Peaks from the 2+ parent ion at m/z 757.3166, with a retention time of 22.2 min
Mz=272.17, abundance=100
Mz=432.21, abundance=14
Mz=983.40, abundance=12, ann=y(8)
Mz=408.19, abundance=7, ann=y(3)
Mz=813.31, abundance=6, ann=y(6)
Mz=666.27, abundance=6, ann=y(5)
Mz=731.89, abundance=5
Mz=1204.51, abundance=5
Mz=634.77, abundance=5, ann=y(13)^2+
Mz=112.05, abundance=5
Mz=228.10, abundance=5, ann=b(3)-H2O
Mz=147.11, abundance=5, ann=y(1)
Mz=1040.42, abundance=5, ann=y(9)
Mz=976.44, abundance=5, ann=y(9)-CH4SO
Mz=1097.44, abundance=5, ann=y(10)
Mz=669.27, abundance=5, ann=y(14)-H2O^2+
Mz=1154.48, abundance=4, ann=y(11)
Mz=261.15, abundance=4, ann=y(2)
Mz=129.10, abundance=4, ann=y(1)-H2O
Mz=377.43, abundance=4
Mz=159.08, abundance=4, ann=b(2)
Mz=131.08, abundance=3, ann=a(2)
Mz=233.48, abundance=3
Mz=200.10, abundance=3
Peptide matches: {"ASSGGGGGGLM(ox)EEM(ox)NK": "99%"}
Calculated monoisotopic mass: 1512.6185 Da
Share of listed intensity explained: 38%
Bond coverage: 11 of 15
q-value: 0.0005
Organism: Homo sapiens
Observed mass: 1512.619 Da

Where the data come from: The sample material stems from Homo sapiens. Recorded for this sample: strain: M9-ENL1; material: cell lysate; extract: neutravidin pull-down with biotinylated micheliolide probe. The enzyme used for digestion was trypsin. The measurements used Q Exactive Plus as the mass spectrometer and HCD for fragmentation.